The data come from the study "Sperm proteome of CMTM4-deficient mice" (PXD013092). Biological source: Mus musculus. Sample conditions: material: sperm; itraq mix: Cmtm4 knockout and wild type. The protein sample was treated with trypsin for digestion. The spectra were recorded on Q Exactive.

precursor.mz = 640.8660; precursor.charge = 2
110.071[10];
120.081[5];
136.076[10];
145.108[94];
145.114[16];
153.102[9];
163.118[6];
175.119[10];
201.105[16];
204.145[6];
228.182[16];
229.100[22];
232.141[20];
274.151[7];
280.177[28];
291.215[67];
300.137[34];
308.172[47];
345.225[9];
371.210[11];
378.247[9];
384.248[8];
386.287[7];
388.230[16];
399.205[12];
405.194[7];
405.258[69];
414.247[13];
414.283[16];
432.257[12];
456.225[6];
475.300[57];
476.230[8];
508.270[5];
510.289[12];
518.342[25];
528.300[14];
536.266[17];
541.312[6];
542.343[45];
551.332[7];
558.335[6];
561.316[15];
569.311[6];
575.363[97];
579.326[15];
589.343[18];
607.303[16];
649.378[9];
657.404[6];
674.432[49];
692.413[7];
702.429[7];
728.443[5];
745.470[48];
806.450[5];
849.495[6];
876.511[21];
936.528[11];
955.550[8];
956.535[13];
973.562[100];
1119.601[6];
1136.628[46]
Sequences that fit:
  (itraq4)-YPMAVGLNK(itraq4) (prob. 0.99)
Modifications: an iTRAQ 4-plex tag on the N-terminus and an iTRAQ 4-plex tag on K9; Formula: C53[13C]6H97N13[15N]2O14S; Error: -2.2 ppm; Matched intensity: 63%; Backbone bonds with an ion: 8 of 8; Protein: Large ribosomal subunit protein eL36 (Rpl36, P47964); Organism: Mus musculus; Order not fixed by the main ion series: none
Peak labels:
- 136.08: imm Y
- 145.11: intact tag
- 201.11: int. PM-CO
- 229.10: int. PM
- 280.18: a1
- 291.22: y1
- 300.14: int. PMA
- 308.17: b1
- 388.23: y2-NH3
- 399.21: int. PMAV
- 405.26: y2
- 456.23: int. PMAVG
- 508.27: a3
- 518.34: y3
- 536.27: b3
- 558.34: y4-NH3
- 569.31: int. PMAVGL
- 575.36: y4
- 607.30: b4
- 657.40: y5-NH3
- 674.43: y5
- 728.44: y6-NH3
- 745.47: y6
- 876.51: y7
- 956.54: y8-NH3
- 973.56: y8